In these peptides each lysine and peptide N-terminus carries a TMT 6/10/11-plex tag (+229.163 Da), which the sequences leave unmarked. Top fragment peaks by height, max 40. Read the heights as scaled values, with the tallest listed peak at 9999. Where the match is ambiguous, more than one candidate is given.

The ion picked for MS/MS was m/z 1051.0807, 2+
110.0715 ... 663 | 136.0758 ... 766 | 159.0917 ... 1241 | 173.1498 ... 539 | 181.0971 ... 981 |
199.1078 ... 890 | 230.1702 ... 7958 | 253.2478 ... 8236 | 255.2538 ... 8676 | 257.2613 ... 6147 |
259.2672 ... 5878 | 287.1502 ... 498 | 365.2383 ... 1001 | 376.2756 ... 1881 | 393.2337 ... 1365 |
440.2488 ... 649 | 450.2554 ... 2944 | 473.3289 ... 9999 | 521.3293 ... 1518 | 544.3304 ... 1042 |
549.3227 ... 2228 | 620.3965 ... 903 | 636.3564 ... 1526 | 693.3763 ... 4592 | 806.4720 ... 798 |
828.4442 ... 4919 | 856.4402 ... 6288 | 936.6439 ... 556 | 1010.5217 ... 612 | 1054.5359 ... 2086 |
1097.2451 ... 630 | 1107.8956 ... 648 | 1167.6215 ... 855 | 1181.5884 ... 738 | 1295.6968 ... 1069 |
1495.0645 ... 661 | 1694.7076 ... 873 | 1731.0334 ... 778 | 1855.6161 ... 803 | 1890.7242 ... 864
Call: YGVSGYPTIQWFPK [99%]
Modified residues: only the fixed ones | Calculated monoisotopic mass: 2100.1450 Da | Error: +0.9 ppm | Share of listed intensity explained: 58% | Bonds covered: 12 of 13 | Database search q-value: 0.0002 | From protein: protein disulfide-isomerase (KIW84_064444, A0A9D4WBQ9) | Residues: 96-109 | Taxon: Pisum sativum | Observed mass: 2100.147 Da | Order not fixed by the main ion series: P7-T8
Fragment matches: 136.0758 = Imm-Y, 159.0917 = Imm-W, 181.0971 = int. PT-H2O, 199.1078 = int. PT, 230.1702 = cleaved tag, 365.2383 = a1, 376.2756 = y1, 393.2337 = b1, 440.2488 = int. PTIQ, 450.2554 = b2, 473.3289 = y2, 521.3293 = a3, 549.3227 = b3, 620.3965 = y3, 636.3564 = b4, 693.3763 = b5, 806.4720 = y4, 828.4442 = a6, 856.4402 = b6, 1054.5359 = b8, 1167.6215 = b9

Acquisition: Sample source (organism): Lathyrus oleraceus subsp. oleraceus. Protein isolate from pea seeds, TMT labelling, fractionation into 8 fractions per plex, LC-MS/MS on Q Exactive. The sample: material: seed protein isolate. enzyme=trypsin. What were the spectra measured on? Q Exactive.